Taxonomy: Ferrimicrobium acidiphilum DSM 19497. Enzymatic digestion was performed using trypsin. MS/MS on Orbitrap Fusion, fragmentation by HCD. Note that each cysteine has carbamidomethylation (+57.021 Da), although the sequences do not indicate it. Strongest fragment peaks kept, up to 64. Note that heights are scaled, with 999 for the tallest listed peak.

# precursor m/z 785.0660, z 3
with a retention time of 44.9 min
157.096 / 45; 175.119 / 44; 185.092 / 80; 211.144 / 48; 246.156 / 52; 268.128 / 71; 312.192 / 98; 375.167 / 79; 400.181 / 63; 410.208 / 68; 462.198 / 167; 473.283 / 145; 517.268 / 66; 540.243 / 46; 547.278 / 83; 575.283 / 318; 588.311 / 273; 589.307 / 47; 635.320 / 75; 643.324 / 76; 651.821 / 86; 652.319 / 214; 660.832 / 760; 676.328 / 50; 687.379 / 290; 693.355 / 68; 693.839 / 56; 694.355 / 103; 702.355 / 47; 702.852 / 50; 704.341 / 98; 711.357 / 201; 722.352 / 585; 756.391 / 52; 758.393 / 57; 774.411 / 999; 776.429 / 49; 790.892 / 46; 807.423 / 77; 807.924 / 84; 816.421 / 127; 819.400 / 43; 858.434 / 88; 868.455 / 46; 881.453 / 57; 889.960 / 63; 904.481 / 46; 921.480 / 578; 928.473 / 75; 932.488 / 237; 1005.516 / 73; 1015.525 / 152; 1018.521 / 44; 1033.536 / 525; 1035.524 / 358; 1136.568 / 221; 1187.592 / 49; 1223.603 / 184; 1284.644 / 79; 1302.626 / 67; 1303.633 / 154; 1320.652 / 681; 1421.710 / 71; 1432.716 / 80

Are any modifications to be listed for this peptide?
No reportable modification.

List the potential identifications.
SPNYIFPLTPSTNFSVDNLAR
Reliability: 0.98

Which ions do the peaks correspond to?
175.119 → y1
246.156 → y2
473.283 → y4
588.311 → y5
687.379 → y6
774.411 → y7
921.480 → y8
1035.524 → y9
1136.568 → y10
1223.603 → y11
1320.652 → y12
660.832 → y12(2+)
1421.710 → y13
711.357 → y13(2+)
816.421 → y15(2+)
889.960 → y16(2+)
185.092 → b2
462.198 → b4
575.283 → b5
722.352 → b6
819.400 → b7
932.488 → b8
1033.536 → b9
1432.716 → b13
1303.633 → y12-NH3
651.821 → y12-H2O(2+)
652.319 → y12-NH3(2+)
702.355 → y13-H2O(2+)
807.423 → y15-H2O(2+)
881.453 → y16-NH3(2+)
704.341 → b6-H2O
1015.525 → b9-H2O
157.096 → a2
694.355 → a6
211.144 → int PL
312.192 → int PLT
375.167 → int PNY
400.181 → int PSTN
635.320 → int PNYIF
702.852 → y13-H2O(2+)+i
807.924 → y15-H2O(2+)+i

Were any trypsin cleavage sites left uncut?
Zero missed sites.

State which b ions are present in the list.
b2, b4, b5, b6, b7, b8, b9 and b13.